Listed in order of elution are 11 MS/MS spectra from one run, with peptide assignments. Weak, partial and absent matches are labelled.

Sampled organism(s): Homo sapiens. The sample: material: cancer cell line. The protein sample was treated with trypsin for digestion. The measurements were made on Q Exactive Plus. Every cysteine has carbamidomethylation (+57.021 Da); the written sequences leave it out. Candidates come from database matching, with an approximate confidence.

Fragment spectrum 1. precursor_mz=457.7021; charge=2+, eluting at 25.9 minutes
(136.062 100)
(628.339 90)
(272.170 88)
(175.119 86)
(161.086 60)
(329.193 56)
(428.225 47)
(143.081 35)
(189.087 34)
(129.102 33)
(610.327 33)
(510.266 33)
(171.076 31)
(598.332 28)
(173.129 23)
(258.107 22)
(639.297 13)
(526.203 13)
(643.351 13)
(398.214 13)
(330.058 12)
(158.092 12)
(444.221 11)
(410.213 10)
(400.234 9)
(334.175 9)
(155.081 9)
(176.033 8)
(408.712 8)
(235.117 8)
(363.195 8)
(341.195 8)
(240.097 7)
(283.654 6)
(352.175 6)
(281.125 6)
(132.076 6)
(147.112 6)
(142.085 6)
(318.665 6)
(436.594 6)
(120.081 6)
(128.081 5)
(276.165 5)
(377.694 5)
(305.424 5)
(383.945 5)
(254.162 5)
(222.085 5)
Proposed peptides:
- STSLSS[Phospho]PR | good
Modifications: phosphorylation on S6; Formula: C33H60N11O17P; Bond coverage: 5 of 7; Residues whose order the peaks leave open: S1-T2, S5-S6
Identified fragments:
ion	m/z
y1-17	158.092
b2-18	171.076
y1	175.119
b2	189.087
y2-18	254.162
b3-18	258.107
y2	272.170
y3-98	341.195
parent-98(2+)	408.712
y4-98	428.225
y4	526.203
y6-98	628.339
y5	639.297

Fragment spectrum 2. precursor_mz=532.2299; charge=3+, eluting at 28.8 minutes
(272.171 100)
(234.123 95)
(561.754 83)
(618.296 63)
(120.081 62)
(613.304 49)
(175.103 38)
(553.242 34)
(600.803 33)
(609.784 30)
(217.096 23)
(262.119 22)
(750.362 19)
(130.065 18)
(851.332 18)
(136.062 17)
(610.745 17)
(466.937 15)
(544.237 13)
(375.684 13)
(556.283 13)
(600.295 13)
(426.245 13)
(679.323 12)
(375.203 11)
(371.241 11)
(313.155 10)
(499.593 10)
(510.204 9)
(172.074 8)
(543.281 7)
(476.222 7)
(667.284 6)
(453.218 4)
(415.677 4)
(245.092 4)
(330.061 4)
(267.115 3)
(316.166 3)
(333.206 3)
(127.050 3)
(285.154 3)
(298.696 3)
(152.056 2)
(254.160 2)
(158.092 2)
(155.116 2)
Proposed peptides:
- NFIGNSNHGSQS[Phospho]PR | good
- NFIGNSNHGS[Phospho]QSPR | speculative
Modifications: phosphorylation on S12; Formula: C62H96N23O25P; Bond coverage: 3 of 13; Residues whose order the peaks leave open: N1-F2, G4-S12, P13-R14
Identified fragments, taking the likeliest candidate:
ion	m/z
imm. F	120.081
y1-17	158.092
a2	234.123
b2-17	245.092
y2-18	254.160
b2	262.119
y2	272.171
int. IGN	285.154
b3	375.203
y7-98(2+)	375.684
y9-98(2+)	476.222
y5-98	556.283
y11-98(2+)	561.754
y11(2+)	610.745
y6-98	613.304
y12-98(2+)	618.296
y12(2+)	667.284
y7-98	750.362

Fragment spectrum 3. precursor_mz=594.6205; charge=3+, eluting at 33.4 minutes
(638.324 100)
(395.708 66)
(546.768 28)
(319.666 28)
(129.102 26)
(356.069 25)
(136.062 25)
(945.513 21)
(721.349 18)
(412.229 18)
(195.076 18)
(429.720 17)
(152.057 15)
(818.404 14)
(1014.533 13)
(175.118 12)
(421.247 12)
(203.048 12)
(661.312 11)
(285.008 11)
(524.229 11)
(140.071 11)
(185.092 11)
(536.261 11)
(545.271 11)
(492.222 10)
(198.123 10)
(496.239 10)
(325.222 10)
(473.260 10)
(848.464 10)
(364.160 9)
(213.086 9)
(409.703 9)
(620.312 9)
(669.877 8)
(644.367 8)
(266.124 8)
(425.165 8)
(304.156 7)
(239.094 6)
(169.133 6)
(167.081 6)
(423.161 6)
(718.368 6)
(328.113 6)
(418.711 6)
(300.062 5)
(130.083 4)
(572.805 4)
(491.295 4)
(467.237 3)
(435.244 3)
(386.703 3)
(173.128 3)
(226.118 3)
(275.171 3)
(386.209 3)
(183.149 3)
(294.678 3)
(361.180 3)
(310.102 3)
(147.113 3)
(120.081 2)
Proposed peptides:
- ETDPVKS[Phospho]PPLPEHQK | firm
Modifications: phosphorylation on S7; Formula: C75H121N20O28P; Bond coverage: 6 of 14; Residues whose order the peaks leave open: E1-S7, P9-L10, P11-E12
Identified fragments:
ion	m/z
y1-18	129.102
y1	147.113
b2-18	213.086
y2	275.171
y5(2+)	319.666
int. PVK	325.222
b3-18	328.113
int. PEH	364.160
y3	412.229
b8-98(2+)	418.711
b4-18	425.165
b9-98(2+)	467.237
y8(2+)	473.260
int. PVKS[Phospho]	492.222
b5-18	524.229
y5-18	620.312
y5	638.324
y12-98(2+)	669.877
y7	848.464
y8	945.513
y9-98	1014.533

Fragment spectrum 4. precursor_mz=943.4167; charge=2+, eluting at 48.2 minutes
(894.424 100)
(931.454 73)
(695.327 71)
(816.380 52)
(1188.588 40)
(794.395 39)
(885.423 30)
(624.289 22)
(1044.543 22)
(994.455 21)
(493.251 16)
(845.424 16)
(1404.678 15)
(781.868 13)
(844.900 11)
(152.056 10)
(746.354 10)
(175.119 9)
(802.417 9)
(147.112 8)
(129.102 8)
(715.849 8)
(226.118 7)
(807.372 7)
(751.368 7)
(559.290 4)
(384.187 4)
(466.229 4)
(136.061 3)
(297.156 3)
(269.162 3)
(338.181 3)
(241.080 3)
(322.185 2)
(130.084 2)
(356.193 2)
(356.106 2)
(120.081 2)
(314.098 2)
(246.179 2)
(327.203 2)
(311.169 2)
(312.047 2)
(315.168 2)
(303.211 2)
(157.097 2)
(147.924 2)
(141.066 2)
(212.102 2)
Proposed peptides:
- VGS[Phospho]ASSEGSIHVAMGNFR | good
Modifications: phosphorylation on S3; Formula: C75H121N24O29PS; Bond coverage: 13 of 17; Residues whose order the peaks leave open: V1-G2, S6-E7, G8-S9, G15-N16
Identified fragments:
ion	m/z
imm. F	120.081
a2	129.102
b2	157.097
y1	175.119
b3-98	226.118
b4-98	297.156
y2	322.185
int. SIH	338.181
b5-98	384.187
y4	493.251
y5	624.289
y6	695.327
y14(2+)	746.354
y15(2+)	781.868
y7	794.395
b17-98(2+)	807.372
y16-98(2+)	816.380
y17-98(2+)	844.900
parent-98(2+)	894.424
y8	931.454
b11-98	994.455
y9	1044.543
y11	1188.588
y13	1404.678

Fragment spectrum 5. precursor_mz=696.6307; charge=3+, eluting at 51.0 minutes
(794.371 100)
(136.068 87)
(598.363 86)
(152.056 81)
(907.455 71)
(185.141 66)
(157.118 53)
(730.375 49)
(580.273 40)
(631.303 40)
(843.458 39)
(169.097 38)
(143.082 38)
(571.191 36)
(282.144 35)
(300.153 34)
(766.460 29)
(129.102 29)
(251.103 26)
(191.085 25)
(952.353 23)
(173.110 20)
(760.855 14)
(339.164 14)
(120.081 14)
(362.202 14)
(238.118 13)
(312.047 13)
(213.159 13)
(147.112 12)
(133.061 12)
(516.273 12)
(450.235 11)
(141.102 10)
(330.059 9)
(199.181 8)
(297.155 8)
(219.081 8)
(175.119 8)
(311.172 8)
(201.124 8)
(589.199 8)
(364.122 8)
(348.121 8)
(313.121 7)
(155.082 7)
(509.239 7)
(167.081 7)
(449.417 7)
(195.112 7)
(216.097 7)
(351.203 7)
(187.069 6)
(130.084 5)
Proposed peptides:
- EANNCSS[Phospho]PAGILVDAM[Oxidation]SQK | fair
- EANNCS[Phospho]SPAGILVDAM[Oxidation]SQK | speculative
Identified fragments, taking the likeliest candidate:
ion	m/z
y1-18	129.102
y1-17	130.084
y1	147.112
y3	362.202
y4	509.239
y5-64	516.273
b5-18	571.191
y5	580.273
b5	589.199
y6-64	631.303
y7	794.371
y8-64	843.458
y8	907.455

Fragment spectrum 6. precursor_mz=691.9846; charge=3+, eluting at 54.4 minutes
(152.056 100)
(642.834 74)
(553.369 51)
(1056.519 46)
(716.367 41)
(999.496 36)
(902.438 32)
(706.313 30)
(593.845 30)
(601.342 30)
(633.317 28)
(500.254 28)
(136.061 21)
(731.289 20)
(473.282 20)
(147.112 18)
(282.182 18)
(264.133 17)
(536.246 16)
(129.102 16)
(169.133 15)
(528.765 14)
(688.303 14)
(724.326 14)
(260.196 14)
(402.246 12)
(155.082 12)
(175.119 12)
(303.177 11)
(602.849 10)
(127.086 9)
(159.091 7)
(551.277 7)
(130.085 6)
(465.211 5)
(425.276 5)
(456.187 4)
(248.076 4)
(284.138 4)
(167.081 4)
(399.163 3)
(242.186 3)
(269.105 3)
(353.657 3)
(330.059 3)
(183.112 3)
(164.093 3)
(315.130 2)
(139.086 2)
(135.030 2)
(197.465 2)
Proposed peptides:
- S[Phospho]PPGSGASTPVGPWDQAVQR | good
Modifications: phosphorylation on S1; Formula: C86H133N26O32P; Bond coverage: 9 of 19; Residues whose order the peaks leave open: S1-V11
Identified fragments:
ion	m/z
imm. W	159.091
b2-98	167.081
y1	175.119
b3-98	264.133
y2	303.177
int. DQA	315.130
int. PWD	399.163
y3	402.246
int. GPWD	456.187
b6-98	465.211
y4	473.282
y8(2+)	500.254
y9(2+)	528.765
b7-98	536.246
y5	601.342
y6	716.367
b9-98	724.326
y7	902.438
y8	999.496
y9	1056.519

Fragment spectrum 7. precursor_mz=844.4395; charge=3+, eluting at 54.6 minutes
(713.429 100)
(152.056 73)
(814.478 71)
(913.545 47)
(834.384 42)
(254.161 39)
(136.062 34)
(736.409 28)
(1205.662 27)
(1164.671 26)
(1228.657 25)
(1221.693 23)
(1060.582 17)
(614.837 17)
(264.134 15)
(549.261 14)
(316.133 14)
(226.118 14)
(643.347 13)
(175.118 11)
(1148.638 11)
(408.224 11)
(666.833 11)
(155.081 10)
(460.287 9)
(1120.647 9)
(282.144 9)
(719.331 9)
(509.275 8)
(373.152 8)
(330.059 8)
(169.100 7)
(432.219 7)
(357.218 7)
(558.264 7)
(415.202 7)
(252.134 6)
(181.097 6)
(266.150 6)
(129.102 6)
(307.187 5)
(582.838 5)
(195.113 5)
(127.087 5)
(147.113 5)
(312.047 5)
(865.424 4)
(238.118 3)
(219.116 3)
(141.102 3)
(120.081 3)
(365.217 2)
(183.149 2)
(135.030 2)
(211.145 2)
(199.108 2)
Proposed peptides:
- RPAS[Phospho]TAGLPTTLGPAM[Oxidation]VTPGVATIR | tentative
- RPAST[Phospho]AGLPTTLGPAM[Oxidation]VTPGVATIR | speculative
Identified fragments, taking the likeliest candidate:
ion	m/z
int. GP-28	127.087
int. GP	155.081
y1	175.118
int. PT-18	181.097
int. LP-28	183.149
int. PT	199.108
int. LP	211.145
int. GPA	226.118
b2	254.161
b3-18	307.187
int. PAM[Oxidation]	316.133
y7(2+)	357.218
int. GPAM[Oxidation]	373.152
int. PAM[Oxidation]V	415.202
y4	460.287
b11-18(2+)	558.264
y12-64(2+)	582.838
y12(2+)	614.837
y13(2+)	643.347
y7	713.429
b8-98	736.409
y8	814.478
b8	834.384
y9	913.545
y10	1060.582
b12-98	1148.638
y12-64	1164.671
b13-98	1205.662
y13-64	1221.693
y12	1228.657

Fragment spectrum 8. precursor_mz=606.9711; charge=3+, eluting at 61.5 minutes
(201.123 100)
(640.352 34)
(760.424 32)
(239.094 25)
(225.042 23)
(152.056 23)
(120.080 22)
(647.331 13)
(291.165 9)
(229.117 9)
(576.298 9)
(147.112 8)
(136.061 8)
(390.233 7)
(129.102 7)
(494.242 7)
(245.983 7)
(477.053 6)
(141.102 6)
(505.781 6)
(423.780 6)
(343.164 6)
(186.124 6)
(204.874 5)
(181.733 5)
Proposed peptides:
- DLNVS[Phospho]VTHLIAGEVGSK | fair
- DLNVSVT[Phospho]HLIAGEVGSK | speculative
Identified fragments, taking the likeliest candidate:
ion	m/z
y1-18	129.102
y1	147.112
a2	201.123
b2	229.117
y3	291.165
b3	343.164
y4	390.233
y10(2+)	505.781
y6	576.298
y13-98(2+)	640.352
y7	647.331
y8	760.424

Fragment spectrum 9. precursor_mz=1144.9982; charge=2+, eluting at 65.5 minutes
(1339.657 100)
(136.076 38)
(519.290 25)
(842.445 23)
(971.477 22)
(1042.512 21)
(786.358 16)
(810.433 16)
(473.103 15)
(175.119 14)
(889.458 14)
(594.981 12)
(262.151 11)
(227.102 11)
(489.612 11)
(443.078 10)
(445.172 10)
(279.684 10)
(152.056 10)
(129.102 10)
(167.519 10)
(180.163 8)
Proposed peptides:
- ESYTEEIVS[Phospho]EAESHVSGISR | good
Modifications: phosphorylation on S9; Formula: C92H146N25O41P; Bond coverage: 6 of 19; Residues whose order the peaks leave open: E1-E10, S13-V15, S16-I18
Identified fragments:
ion	m/z
imm. Y	136.076
y1	175.119
y2	262.151
y5	519.290
y8	842.445
y9	971.477
y10	1042.512
y13-98	1339.657

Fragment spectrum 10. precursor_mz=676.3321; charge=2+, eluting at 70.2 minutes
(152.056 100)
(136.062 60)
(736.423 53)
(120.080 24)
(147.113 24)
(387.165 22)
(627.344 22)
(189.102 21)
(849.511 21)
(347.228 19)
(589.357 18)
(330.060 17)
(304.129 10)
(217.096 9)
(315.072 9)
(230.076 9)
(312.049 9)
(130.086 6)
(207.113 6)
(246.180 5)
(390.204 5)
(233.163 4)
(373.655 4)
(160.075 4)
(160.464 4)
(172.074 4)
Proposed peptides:
- S[Phospho]FSTLFLETVK | good
- SFS[Phospho]TLFLETVK | speculative
Modifications: phosphorylation on S1; Formula: C60H95N12O21P; Bond coverage: 7 of 10; Residues whose order the peaks leave open: S1-F2, S3-T4, L7-E8
Identified fragments, taking the likeliest candidate:
ion	m/z
imm. F	120.080
y1-17	130.086
y1	147.113
b2-98	217.096
y2	246.180
b3-98	304.129
b2	315.072
y3	347.228
int. FLE	390.204
y5	589.357
parent-98(2+)	627.344
y6	736.423
y7	849.511

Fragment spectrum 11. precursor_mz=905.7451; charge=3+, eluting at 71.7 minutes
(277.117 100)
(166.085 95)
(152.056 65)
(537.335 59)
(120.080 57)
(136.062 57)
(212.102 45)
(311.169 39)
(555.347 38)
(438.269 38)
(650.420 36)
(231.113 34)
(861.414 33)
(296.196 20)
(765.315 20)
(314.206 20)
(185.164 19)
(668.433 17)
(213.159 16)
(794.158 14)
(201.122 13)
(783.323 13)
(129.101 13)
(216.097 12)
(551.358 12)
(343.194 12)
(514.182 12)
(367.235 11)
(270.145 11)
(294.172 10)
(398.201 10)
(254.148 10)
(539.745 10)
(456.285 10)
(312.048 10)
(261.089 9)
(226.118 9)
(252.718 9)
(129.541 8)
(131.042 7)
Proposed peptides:
- IVTVAAISQDSNPATPNVS[Phospho]TNMEEF | speculative
- IVTVAAISQDSNPAT[Phospho]PNVSTNMEEF | speculative
- IVTVAAISQDSNPATPNVST[Phospho]NMEEF | speculative
Identified fragments, taking the likeliest candidate:
ion	m/z
imm. F	120.080
y1	166.085
a2	185.164
int. VT	201.122
int. NP	212.102
b2	213.159
int. SQ	216.097
int. ME	261.089
int. PAT	270.145
y2-18	277.117
b3-18	296.196
int. PNV	311.169
b3	314.206
int. TVAA	343.194
b6-18	537.335
b6	555.347
b7-18	650.420
b7	668.433